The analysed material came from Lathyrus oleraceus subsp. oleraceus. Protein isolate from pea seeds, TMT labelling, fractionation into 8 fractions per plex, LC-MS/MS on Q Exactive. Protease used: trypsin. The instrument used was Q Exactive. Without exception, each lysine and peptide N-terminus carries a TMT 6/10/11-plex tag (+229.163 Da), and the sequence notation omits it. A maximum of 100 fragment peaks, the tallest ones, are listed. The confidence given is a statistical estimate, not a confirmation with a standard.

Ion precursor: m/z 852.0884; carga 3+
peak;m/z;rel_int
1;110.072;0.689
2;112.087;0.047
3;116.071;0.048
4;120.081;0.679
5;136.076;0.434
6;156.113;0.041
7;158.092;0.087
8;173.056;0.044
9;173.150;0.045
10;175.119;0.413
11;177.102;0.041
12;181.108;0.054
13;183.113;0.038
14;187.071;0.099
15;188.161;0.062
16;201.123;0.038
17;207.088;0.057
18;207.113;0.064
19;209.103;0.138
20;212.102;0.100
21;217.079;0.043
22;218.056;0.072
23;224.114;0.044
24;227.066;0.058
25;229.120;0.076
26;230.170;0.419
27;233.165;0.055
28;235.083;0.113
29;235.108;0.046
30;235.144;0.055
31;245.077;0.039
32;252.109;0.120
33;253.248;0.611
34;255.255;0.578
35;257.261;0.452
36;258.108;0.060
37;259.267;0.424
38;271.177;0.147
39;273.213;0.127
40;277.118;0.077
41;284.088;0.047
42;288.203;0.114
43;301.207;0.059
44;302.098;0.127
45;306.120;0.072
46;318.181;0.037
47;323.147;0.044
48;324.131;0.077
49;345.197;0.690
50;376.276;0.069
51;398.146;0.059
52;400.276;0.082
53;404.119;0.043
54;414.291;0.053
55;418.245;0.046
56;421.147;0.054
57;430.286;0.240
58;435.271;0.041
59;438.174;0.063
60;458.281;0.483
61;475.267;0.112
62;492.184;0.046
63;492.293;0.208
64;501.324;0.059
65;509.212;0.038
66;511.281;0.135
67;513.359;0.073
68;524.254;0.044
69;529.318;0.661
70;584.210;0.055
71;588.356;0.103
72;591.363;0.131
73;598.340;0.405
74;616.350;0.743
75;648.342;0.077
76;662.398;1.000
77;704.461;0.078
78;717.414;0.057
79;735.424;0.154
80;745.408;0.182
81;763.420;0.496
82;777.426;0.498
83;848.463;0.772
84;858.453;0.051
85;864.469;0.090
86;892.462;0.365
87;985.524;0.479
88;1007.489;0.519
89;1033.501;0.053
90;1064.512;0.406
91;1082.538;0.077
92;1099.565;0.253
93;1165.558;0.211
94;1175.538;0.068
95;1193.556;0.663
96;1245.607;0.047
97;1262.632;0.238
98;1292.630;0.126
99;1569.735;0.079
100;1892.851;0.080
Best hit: DIASFEDGEVYNHADAVGFIR
Estimated probability: 99%
Modified residues: only the fixed ones | Molecular formula: C111[13C]4H169N28[15N]O37 | Precursor mass error: +3.7 ppm | Explained intensity: 78% | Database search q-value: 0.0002 | Organism: Pisum sativum | Stretches of unproven order: none
Ion assignments:
m/z 110.07: imm. H
m/z 112.09: imm. R-NH3
m/z 120.08: imm. F
m/z 136.08: imm. Y
m/z 158.09: y1-NH3
m/z 173.06: internal DG
m/z 175.12: y1
m/z 181.11: internal HA-CO
m/z 187.07: internal GE
m/z 201.12: internal EV-CO
m/z 207.11: internal SF-CO
m/z 209.10: internal HA
m/z 224.11: internal NH-CO
m/z 227.07: internal ED-H2O
m/z 229.12: internal EV
m/z 230.17: intact tag
m/z 235.11: internal SF
m/z 245.08: internal ED
m/z 252.11: internal NH
m/z 258.11: internal ADA
m/z 271.18: y2-NH3
m/z 277.12: internal FE
m/z 284.09: internal EDG-H2O
m/z 288.20: y2
m/z 302.10: internal EDG
m/z 318.18: internal GFI
m/z 323.15: internal NHA
m/z 324.13: internal HAD
m/z 345.20: b1
m/z 418.25: y3-NH3
m/z 430.29: a2
m/z 435.27: y3
m/z 438.17: internal NHAD
m/z 458.28: b2
m/z 475.27: y4-NH3
m/z 492.29: y4
m/z 501.32: a3
m/z 529.32: b3
m/z 588.36: a4
m/z 591.36: y5
m/z 598.34: b4-H2O
m/z 616.35: b4
m/z 662.40: y6
m/z 735.42: a5
m/z 745.41: b5-H2O
m/z 763.42: b5
m/z 777.43: y7
m/z 848.46: y8
m/z 864.47: a6
m/z 892.46: b6
m/z 985.52: y9
m/z 1007.49: b7
m/z 1064.51: b8
m/z 1082.54: y10-NH3
m/z 1099.57: y10
m/z 1165.56: a9
m/z 1175.54: b9-H2O
m/z 1193.56: b9
m/z 1245.61: y11-NH3
m/z 1262.63: y11
m/z 1292.63: b10
m/z 1569.74: b12
m/z 1892.85: b15